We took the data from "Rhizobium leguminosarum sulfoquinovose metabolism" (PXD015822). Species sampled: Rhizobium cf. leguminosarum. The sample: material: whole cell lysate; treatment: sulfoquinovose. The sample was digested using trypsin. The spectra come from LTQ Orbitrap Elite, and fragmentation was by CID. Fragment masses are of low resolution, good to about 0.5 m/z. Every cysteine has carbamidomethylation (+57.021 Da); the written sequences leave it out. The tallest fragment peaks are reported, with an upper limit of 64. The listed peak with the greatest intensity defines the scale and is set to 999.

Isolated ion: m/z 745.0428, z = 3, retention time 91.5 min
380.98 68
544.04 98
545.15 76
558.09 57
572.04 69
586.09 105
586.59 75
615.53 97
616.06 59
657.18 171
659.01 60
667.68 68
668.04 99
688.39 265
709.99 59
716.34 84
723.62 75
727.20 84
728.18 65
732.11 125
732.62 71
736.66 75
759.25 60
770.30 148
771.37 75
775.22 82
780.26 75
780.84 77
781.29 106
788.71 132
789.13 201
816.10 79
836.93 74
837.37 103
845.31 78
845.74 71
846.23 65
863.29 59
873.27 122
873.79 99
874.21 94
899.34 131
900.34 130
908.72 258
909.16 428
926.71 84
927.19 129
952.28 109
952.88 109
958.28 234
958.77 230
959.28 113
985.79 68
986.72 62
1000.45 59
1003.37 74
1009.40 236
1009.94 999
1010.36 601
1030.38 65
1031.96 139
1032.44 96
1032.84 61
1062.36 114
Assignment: GLFVADERDPAYELIYYAK 0.99
Elemental formula: C105H153N23O31
Monoisotopic mass: 2232.1103 Da
Precursor mass error: -1.7 ppm
Matched intensity: 33%
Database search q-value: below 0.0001
Neutral mass: 2232.107 Da
Stretches of unproven order: G1-L2, D6-D9, P10-A11, Y17-K19
Annotated peaks:
y3: 380.98
y4: 544.04
b11²⁺: 586.09
y10²⁺: 615.53
y5: 657.18
b12²⁺: 667.68
y17³⁺: 688.39
b7 or b13²⁺: 732.11
y6: 770.30
y6 iso1: 771.37
b14²⁺: 788.71
b15²⁺: 845.31
y14²⁺: 873.27
y7: 899.34
y15²⁺: 909.16
b16²⁺: 926.71
y16²⁺: 958.28
b9: 1003.37
y17²⁺: 1031.96
y8: 1062.36